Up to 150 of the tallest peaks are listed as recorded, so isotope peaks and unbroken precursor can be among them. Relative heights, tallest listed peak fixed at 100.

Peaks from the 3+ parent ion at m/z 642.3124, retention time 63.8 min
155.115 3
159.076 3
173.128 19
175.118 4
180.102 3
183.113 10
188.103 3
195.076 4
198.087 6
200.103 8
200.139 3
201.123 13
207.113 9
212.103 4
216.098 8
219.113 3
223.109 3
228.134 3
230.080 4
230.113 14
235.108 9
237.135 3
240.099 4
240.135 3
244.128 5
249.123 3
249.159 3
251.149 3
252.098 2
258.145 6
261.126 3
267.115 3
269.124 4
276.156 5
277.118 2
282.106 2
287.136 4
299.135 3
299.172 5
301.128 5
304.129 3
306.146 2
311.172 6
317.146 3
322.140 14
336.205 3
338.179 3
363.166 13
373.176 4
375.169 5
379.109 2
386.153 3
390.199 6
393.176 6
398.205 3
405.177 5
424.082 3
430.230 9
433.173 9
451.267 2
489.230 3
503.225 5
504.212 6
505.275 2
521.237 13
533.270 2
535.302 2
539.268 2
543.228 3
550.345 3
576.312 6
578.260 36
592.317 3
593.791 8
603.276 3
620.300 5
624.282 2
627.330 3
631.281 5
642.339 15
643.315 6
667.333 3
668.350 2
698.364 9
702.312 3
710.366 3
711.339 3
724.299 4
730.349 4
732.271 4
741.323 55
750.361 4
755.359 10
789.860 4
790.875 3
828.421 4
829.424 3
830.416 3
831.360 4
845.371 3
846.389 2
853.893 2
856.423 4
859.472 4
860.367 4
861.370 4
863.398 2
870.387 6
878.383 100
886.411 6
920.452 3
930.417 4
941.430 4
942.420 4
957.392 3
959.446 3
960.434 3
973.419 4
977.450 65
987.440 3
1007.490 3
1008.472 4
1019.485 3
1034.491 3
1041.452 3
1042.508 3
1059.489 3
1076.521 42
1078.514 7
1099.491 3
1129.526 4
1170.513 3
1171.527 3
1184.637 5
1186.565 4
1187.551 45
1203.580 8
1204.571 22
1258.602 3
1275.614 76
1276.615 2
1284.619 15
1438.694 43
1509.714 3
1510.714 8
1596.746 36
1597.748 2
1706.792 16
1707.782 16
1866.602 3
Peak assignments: 276.156 y2, 390.199 y3, 269.124 y4^2+, 741.323 y6, 878.383 y7, 977.450 y8, 489.230 y8^2+, 1076.521 y9, 1204.571 y10, 1275.614 y11, 1438.694 y12, 1509.714 y13, 755.359 y13^2+, 1596.746 y14, 201.123 b2, 258.145 y2-H2O, 373.176 y3-NH3, 724.299 y6-NH3, 860.367 y7-H2O, 959.446 y8-H2O, 960.434 y8-NH3, 1059.489 y9-NH3, 1186.565 y10-H2O, 1187.551 y10-NH3, 593.791 y10-H2O^2+, 1258.602 y11-NH3, 1706.792 y15-H2O, 853.893 y15-H2O^2+, 183.113 b2-H2O, 311.172 b3-H2O, 398.205 b4-H2O, 173.128 a2, 159.076 int SA, 188.103 int QS-CO, 198.087 int QS-H2O, 200.103 int AQ, 200.139 int QV-CO, 207.113 int AY-CO, 212.103 int TQ-H2O, 216.098 int QS, 228.134 int QV, 230.113 int TQ, 235.108 int AY, 237.135 int VH, 287.136 int QSA, 299.135 int TQS-H2O, 299.172 int AQV, 304.129 int SAY-H2O, 306.146 int AYA, 317.146 int TQS, 322.140 int SAY, 336.205 int VVH, 363.166 int YAQ, 393.176 int SAYA, 861.370 y7-H2O isotope, 1276.615 y11 isotope, 1597.748 y14 isotope, 1707.782 y15-H2O isotope
Leading candidate: VTQSAYAQVVHFGM(ox)NEK (75%) / VTQSAYAQVVH(ox)FGMNEK (25%)
Too few site-determining ions to place the modification firmly.
Source protein: AAA+ ATPase domain-containing protein (g.14265, A0A1B6FTN4)

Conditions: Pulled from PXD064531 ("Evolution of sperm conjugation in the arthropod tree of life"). Sample conditions: organism: Lepyronia quadrangularis; material: spermatostyles (pooled from several males); extract: SDS-PAGE gel slice, in-gel tryptic digest; fraction: gel slice 3. Proteins were proteolysed with trypsin. Instrument: Orbitrap Fusion Lumos.